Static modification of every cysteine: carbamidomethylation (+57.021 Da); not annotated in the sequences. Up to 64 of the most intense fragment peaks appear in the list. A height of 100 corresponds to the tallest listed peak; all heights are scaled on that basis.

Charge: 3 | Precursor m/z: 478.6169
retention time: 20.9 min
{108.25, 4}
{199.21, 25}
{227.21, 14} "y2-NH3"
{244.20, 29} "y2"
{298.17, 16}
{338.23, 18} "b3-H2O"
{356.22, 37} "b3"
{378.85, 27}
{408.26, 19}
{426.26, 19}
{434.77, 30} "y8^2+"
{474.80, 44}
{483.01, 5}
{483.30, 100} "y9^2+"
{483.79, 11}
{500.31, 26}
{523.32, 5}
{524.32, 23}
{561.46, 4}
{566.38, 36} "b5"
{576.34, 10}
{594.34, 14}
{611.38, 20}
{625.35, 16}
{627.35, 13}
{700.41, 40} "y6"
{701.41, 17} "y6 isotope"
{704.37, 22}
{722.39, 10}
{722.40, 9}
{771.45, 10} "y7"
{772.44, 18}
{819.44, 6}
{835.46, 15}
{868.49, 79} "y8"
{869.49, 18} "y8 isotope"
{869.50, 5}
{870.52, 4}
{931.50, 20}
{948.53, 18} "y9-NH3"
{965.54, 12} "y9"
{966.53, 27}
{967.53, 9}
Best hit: IELLPPAEKAQPK
Confidence in the match: 0.99
Modifications: none | Elemental formula: C66H112N16O19 | Calculated mass: 1432.8290 Da | Cleavages seen: 6 of 12 | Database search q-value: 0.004 | Residues the ladder does not order: I1-L3, E8-Q11, P12-K13

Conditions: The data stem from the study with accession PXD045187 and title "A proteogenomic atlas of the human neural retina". Species sampled: Homo sapiens. Sample details: material: neural retina; clinical group: healthy (no visual impairment). The peptides result from digestion with chymotrypsin. MS/MS acquired on timsTOF Pro 2. The fragment scans are low resolution (about ±0.5 m/z).